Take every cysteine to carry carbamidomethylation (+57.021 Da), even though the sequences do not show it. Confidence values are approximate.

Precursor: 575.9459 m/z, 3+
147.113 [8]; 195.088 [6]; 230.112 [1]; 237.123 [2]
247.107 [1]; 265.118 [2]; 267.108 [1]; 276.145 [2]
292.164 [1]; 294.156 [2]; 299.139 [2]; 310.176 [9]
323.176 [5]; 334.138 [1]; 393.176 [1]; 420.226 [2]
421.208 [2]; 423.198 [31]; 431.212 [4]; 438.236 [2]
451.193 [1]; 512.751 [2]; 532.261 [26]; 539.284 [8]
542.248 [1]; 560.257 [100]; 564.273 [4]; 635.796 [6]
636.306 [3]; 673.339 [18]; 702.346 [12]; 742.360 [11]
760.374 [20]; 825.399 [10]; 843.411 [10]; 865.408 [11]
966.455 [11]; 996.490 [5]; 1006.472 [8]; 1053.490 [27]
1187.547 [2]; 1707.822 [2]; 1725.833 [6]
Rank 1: HGVEHLSTYYTQYK
Estimated confidence: 99%
PTMs: none
Matched intensity: 91%
Bond coverage: 12 of 13
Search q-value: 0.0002
Neutral mass: 1724.816 Da
Residues the ladder does not order: H1-G2
Annotation:
  147.113 y1
  195.088 b2
  230.112 internal TQ
  237.123 internal TY-28
  247.107 internal TY-18
  265.118 internal TY
  267.108 internal EH
  276.145 b3-18
  292.164 y2-18
  294.156 b3
  310.176 y2
  393.176 internal YTQ
  420.226 y3-18
  421.208 y3-17
  423.198 b4
  431.212 b8(2+)
  438.236 y3
  512.751 b9(2+)
  532.261 a5
  539.284 y4
  542.248 b5-18
  560.257 b5
  635.796 b11-18(2+)
  673.339 b6
  702.346 y5
  742.360 b7-18
  760.374 b7
  843.411 b8-18
  865.408 y6
  966.455 y7
  1006.472 b9-18
  1053.490 y8
  1187.547 b10
  1725.833 precursor

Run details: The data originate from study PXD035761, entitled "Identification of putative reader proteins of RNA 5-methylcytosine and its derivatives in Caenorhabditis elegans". Taxonomy: Caenorhabditis elegans. For digestion, trypsin was used. The mass spectrometer used for acquisition was Q Exactive. Note that fragments of known charge are reported as if singly charged.